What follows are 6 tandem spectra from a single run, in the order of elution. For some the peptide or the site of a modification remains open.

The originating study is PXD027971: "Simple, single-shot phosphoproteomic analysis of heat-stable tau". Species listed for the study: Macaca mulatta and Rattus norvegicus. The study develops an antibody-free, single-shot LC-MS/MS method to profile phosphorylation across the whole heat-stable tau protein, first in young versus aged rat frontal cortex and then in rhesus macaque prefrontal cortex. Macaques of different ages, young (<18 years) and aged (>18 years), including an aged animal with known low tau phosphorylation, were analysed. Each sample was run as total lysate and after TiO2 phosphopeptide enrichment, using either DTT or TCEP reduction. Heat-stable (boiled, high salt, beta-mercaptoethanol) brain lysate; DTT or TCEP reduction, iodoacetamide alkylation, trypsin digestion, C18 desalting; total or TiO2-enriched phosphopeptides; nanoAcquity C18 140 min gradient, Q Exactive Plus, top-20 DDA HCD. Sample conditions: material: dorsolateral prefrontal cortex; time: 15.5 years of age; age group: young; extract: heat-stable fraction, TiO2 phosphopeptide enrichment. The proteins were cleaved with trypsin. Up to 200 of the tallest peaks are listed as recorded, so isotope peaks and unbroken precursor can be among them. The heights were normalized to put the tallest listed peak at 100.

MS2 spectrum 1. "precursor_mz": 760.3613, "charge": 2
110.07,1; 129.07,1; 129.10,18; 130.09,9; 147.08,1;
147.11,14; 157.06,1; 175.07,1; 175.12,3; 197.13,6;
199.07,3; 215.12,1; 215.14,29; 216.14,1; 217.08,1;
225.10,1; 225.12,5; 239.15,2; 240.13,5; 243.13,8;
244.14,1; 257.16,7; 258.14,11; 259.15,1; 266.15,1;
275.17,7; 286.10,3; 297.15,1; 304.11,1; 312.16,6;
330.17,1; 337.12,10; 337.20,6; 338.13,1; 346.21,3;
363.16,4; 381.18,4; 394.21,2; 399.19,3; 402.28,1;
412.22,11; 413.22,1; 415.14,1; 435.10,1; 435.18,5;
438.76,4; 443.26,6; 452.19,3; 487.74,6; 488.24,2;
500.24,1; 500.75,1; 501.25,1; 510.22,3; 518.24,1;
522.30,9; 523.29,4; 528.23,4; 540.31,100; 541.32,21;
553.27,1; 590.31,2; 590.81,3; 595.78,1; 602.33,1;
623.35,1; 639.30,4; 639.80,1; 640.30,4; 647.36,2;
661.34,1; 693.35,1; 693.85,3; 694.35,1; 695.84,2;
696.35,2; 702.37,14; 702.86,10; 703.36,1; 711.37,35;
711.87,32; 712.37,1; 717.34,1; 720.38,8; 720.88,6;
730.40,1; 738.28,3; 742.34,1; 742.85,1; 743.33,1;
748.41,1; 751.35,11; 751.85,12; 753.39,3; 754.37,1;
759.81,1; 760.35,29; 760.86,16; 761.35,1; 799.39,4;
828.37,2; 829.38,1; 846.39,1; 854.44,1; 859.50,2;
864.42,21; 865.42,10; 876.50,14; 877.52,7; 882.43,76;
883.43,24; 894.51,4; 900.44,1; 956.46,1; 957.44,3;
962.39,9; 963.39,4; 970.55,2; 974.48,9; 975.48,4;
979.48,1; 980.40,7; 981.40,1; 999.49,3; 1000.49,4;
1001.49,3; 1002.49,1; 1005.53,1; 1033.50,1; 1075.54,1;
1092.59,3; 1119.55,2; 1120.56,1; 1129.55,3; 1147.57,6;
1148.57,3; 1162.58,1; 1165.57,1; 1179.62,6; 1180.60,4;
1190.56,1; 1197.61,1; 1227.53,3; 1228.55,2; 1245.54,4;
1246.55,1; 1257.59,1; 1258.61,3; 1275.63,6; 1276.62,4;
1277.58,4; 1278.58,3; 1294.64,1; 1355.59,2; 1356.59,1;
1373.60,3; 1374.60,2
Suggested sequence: ELSSEPRT(ph)PPAQK, firm
Share of listed intensity explained: 73%; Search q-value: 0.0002; Stretches of unproven order: S4-E5, P6-R7
Fragment assignments: 129.10 is y1-H2O, 130.09 is y1-NH3, 147.08 is internal SS-CO, 147.11 is y1, 157.06 is internal SS-H2O, 175.07 is internal SS, 199.07 is internal SE-H2O, 215.14 is a2, 216.14 is a2 M+1, 217.08 is internal SE, 225.12 is b2-H2O, 243.13 is b2, 244.14 is b2 M+1, 257.16 is y2-H2O, 258.14 is y2-NH3, 259.15 is y2-NH3 M+1, 266.15 is internal PPA, 275.17 is y2, 286.10 is internal SSE-H2O, 297.15 is internal PAQ, 304.11 is internal SSE, 312.16 is b3-H2O, 330.17 is b3, 346.21 is y3, 394.21 is internal PPAQ, 399.19 is b4-H2O, 435.18 is internal PRT(ph), 438.76 is y8-H3PO4++, 443.26 is y4, 487.74 is y8++, 488.24 is y8++ M+1, 523.29 is y5-NH3, 528.23 is b5-H2O, 540.31 is y5, 541.32 is y5 M+1, 590.31 is y11-H3PO4++, 595.78 is y10++, 623.35 is y6-H3PO4, 639.30 is y11++, 639.80 is y11++ M+1, 695.84 is y12++, 711.37 is prec-H3PO4++, 711.87 is prec-H3PO4++ M+1, 751.35 is prec-H2O++, 751.85 is prec-NH3++, 760.35 is prec++, 760.86 is prec++ M+1, 799.39 is b7, 876.50 is y8-H3PO4, 882.43 is b8-H3PO4, 883.43 is b8-H3PO4 M+1, 956.46 is y8-H2O, 957.44 is y8-NH3, 962.39 is b8-H2O, 963.39 is b8-H2O M+1, 974.48 is y8, 975.48 is y8 M+1, 979.48 is b9-H3PO4, 980.40 is b8, 981.40 is b8 M+1, 1005.53 is y9-H3PO4, 1092.59 is y10-H3PO4, 1147.57 is b11-H3PO4, 1148.57 is b11-H3PO4 M+1, 1179.62 is y11-H3PO4, 1190.56 is y10, 1227.53 is b11-H2O, 1245.54 is b11, 1246.55 is b11 M+1, 1275.63 is b12-H3PO4, 1277.58 is y11, 1278.58 is y11 M+1, 1355.59 is b12-H2O, 1356.59 is b12-H2O M+1, 1373.60 is b12, 1374.60 is b12 M+1

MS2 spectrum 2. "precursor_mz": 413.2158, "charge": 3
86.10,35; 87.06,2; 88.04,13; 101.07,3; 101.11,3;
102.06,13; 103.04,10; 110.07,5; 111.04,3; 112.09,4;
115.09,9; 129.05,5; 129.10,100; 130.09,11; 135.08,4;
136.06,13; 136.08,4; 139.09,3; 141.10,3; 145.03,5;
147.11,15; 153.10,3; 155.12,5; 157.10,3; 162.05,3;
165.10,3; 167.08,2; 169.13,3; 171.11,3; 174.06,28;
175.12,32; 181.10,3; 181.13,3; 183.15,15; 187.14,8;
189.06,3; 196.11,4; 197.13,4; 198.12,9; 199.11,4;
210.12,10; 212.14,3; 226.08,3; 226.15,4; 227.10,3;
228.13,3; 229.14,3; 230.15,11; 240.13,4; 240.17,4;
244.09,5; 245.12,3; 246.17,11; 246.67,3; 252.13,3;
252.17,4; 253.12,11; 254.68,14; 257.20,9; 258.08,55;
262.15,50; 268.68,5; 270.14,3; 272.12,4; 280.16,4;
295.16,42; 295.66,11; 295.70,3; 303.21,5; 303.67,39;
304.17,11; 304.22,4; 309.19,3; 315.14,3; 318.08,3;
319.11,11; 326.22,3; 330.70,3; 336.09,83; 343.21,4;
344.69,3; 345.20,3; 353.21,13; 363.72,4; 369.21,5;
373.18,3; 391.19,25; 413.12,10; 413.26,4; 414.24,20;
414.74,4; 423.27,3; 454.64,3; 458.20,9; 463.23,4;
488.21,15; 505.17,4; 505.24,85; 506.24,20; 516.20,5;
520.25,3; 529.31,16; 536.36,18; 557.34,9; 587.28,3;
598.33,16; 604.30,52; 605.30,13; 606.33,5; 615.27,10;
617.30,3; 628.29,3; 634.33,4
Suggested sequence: KKS(ph)PIVNESR, firm
Share of listed intensity explained: 42%; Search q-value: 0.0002; Stretches of unproven order: S3-I5
Fragment assignments: 86.10 is imm(L/I), 87.06 is imm(N), 101.11 is a1, 102.06 is imm(E), 112.09 is imm(R-NH3), 129.10 is b2++, 175.12 is y1, 212.14 is b4-H3PO4++, 226.08 is internal NE-H2O, 240.17 is b2-NH3, 244.09 is internal NE, 245.12 is y2-NH3, 253.12 is y4++, 257.20 is b2, 262.15 is y2, 268.68 is b5-H3PO4++, 326.22 is b3-H3PO4, 373.18 is y3-H2O, 391.19 is y3, 423.27 is b4-H3PO4, 488.21 is y4-NH3, 505.24 is y4, 506.24 is internal KS(ph)PI, 536.36 is b5-H3PO4, 587.28 is y5-NH3, 604.30 is y5, 605.30 is y5 M+1, 606.33 is a5, 617.30 is b5-NH3, 634.33 is b5

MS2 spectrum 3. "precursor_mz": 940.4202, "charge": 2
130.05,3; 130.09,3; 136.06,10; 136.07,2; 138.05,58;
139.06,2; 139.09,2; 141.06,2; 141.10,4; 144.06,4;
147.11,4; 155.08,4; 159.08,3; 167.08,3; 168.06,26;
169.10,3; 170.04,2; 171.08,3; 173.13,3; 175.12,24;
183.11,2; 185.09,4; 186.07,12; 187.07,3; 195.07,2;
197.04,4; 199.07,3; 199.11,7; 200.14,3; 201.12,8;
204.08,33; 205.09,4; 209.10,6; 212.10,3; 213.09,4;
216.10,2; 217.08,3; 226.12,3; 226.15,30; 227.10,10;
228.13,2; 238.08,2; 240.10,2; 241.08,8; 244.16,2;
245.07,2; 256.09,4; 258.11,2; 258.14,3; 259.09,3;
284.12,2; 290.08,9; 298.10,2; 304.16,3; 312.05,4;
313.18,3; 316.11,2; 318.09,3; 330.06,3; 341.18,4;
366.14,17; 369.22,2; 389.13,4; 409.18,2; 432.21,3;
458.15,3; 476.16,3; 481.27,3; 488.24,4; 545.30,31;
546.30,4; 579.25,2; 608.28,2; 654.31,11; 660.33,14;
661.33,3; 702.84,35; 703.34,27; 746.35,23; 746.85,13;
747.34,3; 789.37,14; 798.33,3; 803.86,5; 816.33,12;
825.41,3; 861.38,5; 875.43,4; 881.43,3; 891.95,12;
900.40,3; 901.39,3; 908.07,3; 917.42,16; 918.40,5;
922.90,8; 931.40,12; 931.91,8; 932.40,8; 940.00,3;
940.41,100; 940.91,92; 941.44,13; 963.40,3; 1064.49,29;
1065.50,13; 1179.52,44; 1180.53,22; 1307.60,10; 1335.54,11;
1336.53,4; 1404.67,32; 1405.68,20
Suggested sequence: GTDDSPKDFQEDLQER, firm
Share of listed intensity explained: 66%; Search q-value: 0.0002; Stretches of unproven order: G1-T2
Fragment assignments: 141.06 is b2-H2O, 159.08 is b2, 167.08 is internal SP-H2O, 175.12 is y1, 185.09 is internal SP, 199.07 is internal TD-H2O, 217.08 is internal TD, 226.15 is internal PK, 240.10 is internal QE-H2O, 245.07 is internal ED, 256.09 is b3-H2O, 258.11 is internal QE, 304.16 is y2, 313.18 is internal SPK, 318.09 is internal DDS, 341.18 is internal PKD, 389.13 is b4, 432.21 is y3, 458.15 is b5-H2O, 476.16 is b5, 488.24 is internal PKDF, 545.30 is y4, 654.31 is y10++, 660.33 is y5, 661.33 is y5 M+1, 702.84 is y11++, 703.34 is y11++ M+1, 746.35 is y12++, 746.85 is y12++ M+1, 789.37 is y6, 798.33 is b8-H2O, 803.86 is y13++, 816.33 is b8, 861.38 is y14++, 900.40 is y7-NH3, 917.42 is y7, 931.40 is prec-H2O++, 931.91 is prec-H2O++ M+1, 932.40 is prec-H2O++ M+2, 940.41 is prec++, 940.91 is prec++ M+1, 963.40 is b9, 1064.49 is y8, 1065.50 is y8 M+1, 1179.52 is y9, 1180.53 is y9 M+1, 1307.60 is y10, 1335.54 is b12, 1404.67 is y11, 1405.68 is y11 M+1

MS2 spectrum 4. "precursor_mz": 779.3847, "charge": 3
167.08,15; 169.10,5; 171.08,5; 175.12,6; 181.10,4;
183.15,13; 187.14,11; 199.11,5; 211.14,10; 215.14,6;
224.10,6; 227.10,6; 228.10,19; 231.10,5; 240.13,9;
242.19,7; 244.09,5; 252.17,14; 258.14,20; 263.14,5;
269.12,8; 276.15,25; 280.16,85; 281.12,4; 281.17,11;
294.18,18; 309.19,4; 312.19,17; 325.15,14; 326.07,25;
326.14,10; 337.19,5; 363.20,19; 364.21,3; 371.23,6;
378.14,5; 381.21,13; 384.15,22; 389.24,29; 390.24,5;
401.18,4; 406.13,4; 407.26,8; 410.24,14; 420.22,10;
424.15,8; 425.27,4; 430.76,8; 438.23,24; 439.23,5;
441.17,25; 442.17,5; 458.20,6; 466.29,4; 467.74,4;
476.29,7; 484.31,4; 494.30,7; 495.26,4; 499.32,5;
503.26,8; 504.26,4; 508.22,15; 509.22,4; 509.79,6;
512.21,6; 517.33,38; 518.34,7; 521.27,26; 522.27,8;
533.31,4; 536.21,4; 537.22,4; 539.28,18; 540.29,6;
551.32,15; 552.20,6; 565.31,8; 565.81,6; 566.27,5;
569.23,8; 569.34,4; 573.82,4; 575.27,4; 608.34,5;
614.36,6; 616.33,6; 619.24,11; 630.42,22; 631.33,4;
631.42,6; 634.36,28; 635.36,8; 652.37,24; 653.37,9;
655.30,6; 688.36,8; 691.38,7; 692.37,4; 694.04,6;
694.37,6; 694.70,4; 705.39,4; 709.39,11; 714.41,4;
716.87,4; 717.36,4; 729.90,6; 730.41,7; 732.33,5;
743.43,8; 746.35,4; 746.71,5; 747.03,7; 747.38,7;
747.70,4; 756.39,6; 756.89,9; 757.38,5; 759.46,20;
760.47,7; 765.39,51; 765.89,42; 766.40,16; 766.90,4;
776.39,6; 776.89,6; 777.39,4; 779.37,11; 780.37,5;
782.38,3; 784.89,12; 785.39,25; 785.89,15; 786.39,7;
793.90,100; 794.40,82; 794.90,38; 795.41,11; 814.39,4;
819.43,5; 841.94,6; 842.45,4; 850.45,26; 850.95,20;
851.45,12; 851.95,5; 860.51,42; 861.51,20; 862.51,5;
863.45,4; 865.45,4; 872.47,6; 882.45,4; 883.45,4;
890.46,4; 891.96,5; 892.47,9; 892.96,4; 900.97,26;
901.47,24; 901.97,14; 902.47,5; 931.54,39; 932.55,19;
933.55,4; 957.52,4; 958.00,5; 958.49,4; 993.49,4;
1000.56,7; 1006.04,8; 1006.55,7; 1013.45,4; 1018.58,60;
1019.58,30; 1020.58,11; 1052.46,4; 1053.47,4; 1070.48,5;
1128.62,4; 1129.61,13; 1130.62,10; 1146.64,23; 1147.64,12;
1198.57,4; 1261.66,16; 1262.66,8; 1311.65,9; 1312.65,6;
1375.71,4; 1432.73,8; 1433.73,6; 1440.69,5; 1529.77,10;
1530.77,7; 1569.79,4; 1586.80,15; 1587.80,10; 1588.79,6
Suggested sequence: TGS(ph)PLTIGPGNDQSATEIKIEK, good; else T(ph)GSPLTIGPGNDQSATEIKIEK, speculative
The site of the modification is ambiguous.
Share of listed intensity explained: 67%; Stretches of unproven order: T1-S3, E21-K22
Fragment assignments (top candidate): 183.15 is internal PL-CO, 187.14 is internal LT-CO, 211.14 is internal PL, 215.14 is internal LT, 228.10 is b3-H3PO4, 231.10 is internal TE, 242.19 is internal IK, 244.09 is internal DQ, 258.14 is y2-H2O, 269.12 is internal PGN, 276.15 is y2, 294.18 is internal PLT-H2O, 312.19 is internal PLT, 325.15 is b4-H3PO4, 326.07 is b3, 371.23 is y3-H2O, 378.14 is internal S(ph)PL, 384.15 is internal PGND, 389.24 is y3, 390.24 is y3 M+1, 425.27 is internal PLTI, 430.76 is y7++, 438.23 is b5-H3PO4, 439.23 is b5-H3PO4 M+1, 484.31 is internal EIKI, 499.32 is y4-H2O, 508.22 is a5, 509.22 is a5 M+1, 509.79 is y9++, 512.21 is internal PGNDQ, 517.33 is y4, 518.34 is y4 M+1, 536.21 is b5, 539.28 is b6-H3PO4, 540.29 is b6-H3PO4 M+1, 565.31 is y10-NH3++, 565.81 is y10-NH3++ M+1, 573.82 is y10++, 619.24 is b6-H2O, 630.42 is y5, 631.33 is y11++, 631.42 is y5 M+1, 652.37 is b7-H3PO4, 653.37 is b7-H3PO4 M+1, 709.39 is b8-H3PO4, 716.87 is y13++, 732.33 is b7-H2O, 756.39 is y14-H2O++, 756.89 is y14-NH3++, 757.38 is y14-NH3++ M+1, 759.46 is y6, 760.47 is y6 M+1, 765.39 is y14++, 765.89 is y14++ M+1, 766.40 is y14++ M+2, 766.90 is y14++ M+3, 784.89 is y15-H2O++, 785.39 is y15-NH3++, 785.89 is y15-NH3++ M+1, 786.39 is y15-NH3++ M+2, 793.90 is y15++, 794.40 is y15++ M+1, 794.90 is y15++ M+2, 795.41 is y15++ M+3, 841.94 is y16-NH3++, 850.45 is y16++, 850.95 is y16++ M+1, 851.45 is y16++ M+2, 851.95 is y16++ M+3, 860.51 is y7, 861.51 is y7 M+1, 862.51 is y7 M+2, 863.45 is b10-H3PO4, 891.96 is y17-H2O++, 900.97 is y17++, 901.47 is y17++ M+1, 901.97 is y17++ M+2, 902.47 is y17++ M+3, 931.54 is y8, 932.55 is y8 M+1, 933.55 is y8 M+2, 957.52 is y18++, 1000.56 is y9-H2O, 1006.04 is y19++, 1006.55 is y19++ M+1, 1018.58 is y9, 1019.58 is y9 M+1, 1020.58 is y9 M+2, 1128.62 is y10-H2O, 1129.61 is y10-NH3, 1146.64 is y10, 1147.64 is y10 M+1, 1261.66 is y11, 1262.66 is y11 M+1, 1375.71 is y12, 1432.73 is y13, 1433.73 is y13 M+1, 1529.77 is y14, 1530.77 is y14 M+1, 1586.80 is y15, 1587.80 is y15 M+1, 1588.79 is y15 M+2

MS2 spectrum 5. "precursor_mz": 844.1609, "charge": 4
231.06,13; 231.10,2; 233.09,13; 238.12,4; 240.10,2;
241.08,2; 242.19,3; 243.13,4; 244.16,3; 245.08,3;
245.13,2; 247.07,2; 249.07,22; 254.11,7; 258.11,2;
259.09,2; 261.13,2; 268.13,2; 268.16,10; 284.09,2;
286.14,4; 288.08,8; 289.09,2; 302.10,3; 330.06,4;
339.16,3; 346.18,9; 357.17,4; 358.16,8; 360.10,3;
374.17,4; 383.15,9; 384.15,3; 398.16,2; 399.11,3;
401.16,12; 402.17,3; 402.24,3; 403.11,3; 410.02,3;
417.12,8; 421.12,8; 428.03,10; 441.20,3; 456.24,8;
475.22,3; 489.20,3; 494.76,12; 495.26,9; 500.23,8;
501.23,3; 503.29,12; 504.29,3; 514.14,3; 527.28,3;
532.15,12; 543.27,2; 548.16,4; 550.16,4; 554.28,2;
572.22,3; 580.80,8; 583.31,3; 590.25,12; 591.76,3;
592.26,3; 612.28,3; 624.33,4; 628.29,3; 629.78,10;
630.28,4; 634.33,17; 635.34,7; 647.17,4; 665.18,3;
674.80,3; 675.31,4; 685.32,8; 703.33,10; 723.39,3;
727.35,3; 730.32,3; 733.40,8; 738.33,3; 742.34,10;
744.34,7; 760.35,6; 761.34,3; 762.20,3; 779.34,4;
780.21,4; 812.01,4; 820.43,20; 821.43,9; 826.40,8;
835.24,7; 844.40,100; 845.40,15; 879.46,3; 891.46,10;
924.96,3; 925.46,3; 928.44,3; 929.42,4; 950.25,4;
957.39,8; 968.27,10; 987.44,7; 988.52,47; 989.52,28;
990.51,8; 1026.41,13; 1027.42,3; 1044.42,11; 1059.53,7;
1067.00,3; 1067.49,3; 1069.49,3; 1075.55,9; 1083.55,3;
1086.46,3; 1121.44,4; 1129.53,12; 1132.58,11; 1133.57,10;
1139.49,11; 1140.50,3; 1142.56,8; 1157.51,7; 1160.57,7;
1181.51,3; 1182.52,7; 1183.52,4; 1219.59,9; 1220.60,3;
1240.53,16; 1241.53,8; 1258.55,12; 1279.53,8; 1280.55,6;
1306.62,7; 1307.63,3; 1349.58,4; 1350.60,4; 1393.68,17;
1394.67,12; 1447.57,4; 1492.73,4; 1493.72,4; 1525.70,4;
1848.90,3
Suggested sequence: KLS(ph)TTGSSDSITPVAPTSAVSSSGSPASVMTNIR, speculative; else KLSTTGS(ph)SDSITPVAPTSAVSSSGSPASVMTNIR, speculative; else KLST(ph)TGSSDSITPVAPTSAVSSSGSPASVMTNIR, speculative; else KLSTT(ph)GSSDSITPVAPTSAVSSSGSPASVMTNIR, speculative
The site of the modification is ambiguous.
Fragment assignments (top candidate): 233.09 is internal MT, 242.19 is b2, 268.16 is internal PVA, 286.14 is internal PTS, 357.17 is internal APTS, 402.24 is y3, 456.24 is internal PTSAV, 494.76 is y9++, 495.26 is y9++ M+1, 503.29 is y4, 504.29 is y4 M+1, 543.27 is internal PTSAVS, 580.80 is b12-H3PO4++, 629.78 is b12++, 630.28 is b12++ M+1, 634.33 is y5, 635.34 is y5 M+1, 733.40 is y6, 820.43 is y7, 821.43 is y7 M+1, 891.46 is y8, 924.96 is y19++, 925.46 is y19++ M+1, 957.39 is b9, 988.52 is y9, 989.52 is y9 M+1, 1026.41 is b10-H2O, 1027.42 is b10-H2O M+1, 1044.42 is b10, 1059.53 is b11-H3PO4, 1069.49 is b22-NH3++, 1075.55 is y10, 1132.58 is y11, 1133.57 is y11 M+1, 1139.49 is b11-H2O, 1140.50 is b11-H2O M+1, 1157.51 is b11, 1160.57 is b12-H3PO4, 1219.59 is y12, 1220.60 is y12 M+1, 1240.53 is b12-H2O, 1241.53 is b12-H2O M+1, 1258.55 is b12, 1306.62 is y13, 1307.63 is y13 M+1, 1393.68 is y14, 1394.67 is y14 M+1, 1492.73 is y15, 1525.70 is b15, 1848.90 is y19

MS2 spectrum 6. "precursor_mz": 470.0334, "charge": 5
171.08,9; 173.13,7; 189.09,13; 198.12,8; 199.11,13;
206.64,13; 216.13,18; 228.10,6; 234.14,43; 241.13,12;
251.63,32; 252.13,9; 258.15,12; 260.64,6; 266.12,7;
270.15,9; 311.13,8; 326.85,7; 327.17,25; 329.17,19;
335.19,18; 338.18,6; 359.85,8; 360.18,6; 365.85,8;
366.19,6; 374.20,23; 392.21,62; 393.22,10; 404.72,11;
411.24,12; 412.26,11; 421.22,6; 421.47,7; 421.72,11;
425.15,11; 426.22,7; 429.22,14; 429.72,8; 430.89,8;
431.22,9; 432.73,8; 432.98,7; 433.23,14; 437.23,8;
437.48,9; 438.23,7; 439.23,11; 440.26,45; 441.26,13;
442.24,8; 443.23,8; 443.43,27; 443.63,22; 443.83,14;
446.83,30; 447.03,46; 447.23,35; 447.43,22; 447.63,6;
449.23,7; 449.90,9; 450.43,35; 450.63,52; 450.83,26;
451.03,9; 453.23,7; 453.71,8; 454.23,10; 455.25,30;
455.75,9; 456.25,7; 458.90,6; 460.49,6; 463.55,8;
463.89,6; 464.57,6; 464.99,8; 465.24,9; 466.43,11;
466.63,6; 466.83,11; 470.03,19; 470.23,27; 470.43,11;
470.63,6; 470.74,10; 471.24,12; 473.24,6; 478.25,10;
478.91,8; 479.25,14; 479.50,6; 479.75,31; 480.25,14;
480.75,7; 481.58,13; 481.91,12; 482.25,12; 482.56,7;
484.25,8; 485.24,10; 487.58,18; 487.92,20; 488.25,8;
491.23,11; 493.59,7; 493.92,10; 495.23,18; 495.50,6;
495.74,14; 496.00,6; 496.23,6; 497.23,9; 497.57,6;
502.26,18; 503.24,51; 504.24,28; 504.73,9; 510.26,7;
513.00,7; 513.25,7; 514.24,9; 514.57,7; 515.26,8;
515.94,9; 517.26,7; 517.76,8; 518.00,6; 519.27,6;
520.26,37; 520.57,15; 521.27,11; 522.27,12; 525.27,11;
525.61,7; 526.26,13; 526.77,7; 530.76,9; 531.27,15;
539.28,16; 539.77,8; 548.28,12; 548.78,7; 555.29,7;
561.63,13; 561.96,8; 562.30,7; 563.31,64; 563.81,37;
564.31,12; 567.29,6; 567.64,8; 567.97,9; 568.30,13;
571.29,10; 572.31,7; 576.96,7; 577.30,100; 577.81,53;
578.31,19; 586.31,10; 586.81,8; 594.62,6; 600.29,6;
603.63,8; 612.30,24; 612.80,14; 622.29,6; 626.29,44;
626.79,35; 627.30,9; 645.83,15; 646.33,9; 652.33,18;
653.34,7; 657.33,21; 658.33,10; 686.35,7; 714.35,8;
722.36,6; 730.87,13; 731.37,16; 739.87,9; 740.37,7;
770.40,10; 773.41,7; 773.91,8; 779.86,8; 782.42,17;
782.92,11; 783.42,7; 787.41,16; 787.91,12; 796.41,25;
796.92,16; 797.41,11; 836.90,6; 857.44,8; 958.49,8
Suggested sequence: TRS(ph)LPDRTPFHTSLHQGTSK, good
Share of listed intensity explained: 54%; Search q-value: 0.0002; Stretches of unproven order: T1-R2, D6-R7, P9-F10, S19-K20
Fragment assignments: 171.08 is internal TS-H2O, 189.09 is internal TS, 199.11 is internal TP, 216.13 is y2-H2O, 234.14 is y2, 241.13 is b2-NH3, 251.63 is y5-H2O++, 252.13 is y5-H2O++ M+1, 258.15 is b2, 260.64 is y5++, 266.12 is internal HQ, 327.17 is b3-H3PO4, 329.17 is y6++, 335.19 is y3, 338.18 is internal SLH, 365.85 is y10+++, 366.19 is y10+++ M+1, 374.20 is y4-H2O, 392.21 is y4, 393.22 is y4 M+1, 404.72 is b7-H3PO4++, 425.15 is b3, 429.22 is y8++, 429.72 is y8++ M+1, 439.23 is internal HTSL, 440.26 is b4-H3PO4, 447.23 is y12+++, 450.43 is prec-H3PO4^5, 450.63 is prec-H3PO4^5 M+1, 450.83 is prec-H3PO4^5 M+2, 451.03 is prec-H3PO4^5 M+3, 453.71 is b7++, 455.25 is b8-H3PO4++, 455.75 is b8-H3PO4++ M+1, 456.25 is b8-H3PO4++ M+2, 463.55 is b11+++, 463.89 is b11+++ M+1, 466.43 is prec-H2O^5, 466.63 is prec-NH3^5, 466.83 is prec-NH3^5 M+1, 470.03 is prec^5, 470.23 is internal PDRT, 479.75 is y9++, 480.25 is y9++ M+1, 495.23 is b8-H2O++, 497.23 is b12+++, 497.57 is b12+++ M+1, 502.26 is y5-H2O, 503.24 is y5-NH3, 504.24 is b8++, 504.73 is b8++ M+1, 520.26 is y5, 521.27 is y5 M+1, 539.28 is y10-H2O++, 539.77 is y10-NH3++, 548.28 is y10++, 548.78 is y10++ M+1, 567.29 is internal PDRTP, 571.29 is y15+++, 577.30 is b10-H3PO4++, 577.81 is b10-H3PO4++ M+1, 578.31 is b10-H3PO4++ M+2, 603.63 is y16+++, 626.29 is b10++, 626.79 is b10++ M+1, 627.30 is b10++ M+2, 645.83 is b11-H3PO4++, 646.33 is b11-H3PO4++ M+1, 652.33 is b6-H3PO4, 653.34 is b6-H3PO4 M+1, 657.33 is y6, 658.33 is y6 M+1, 714.35 is internal PDRTPF, 739.87 is b13-H3PO4++, 740.37 is b13-H3PO4++ M+1, 770.40 is y7, 779.86 is b13-H2O++, 796.41 is b14-H3PO4++, 796.92 is b14-H3PO4++ M+1, 797.41 is b14-H3PO4++ M+2, 836.90 is b14-NH3++, 857.44 is y8, 958.49 is y9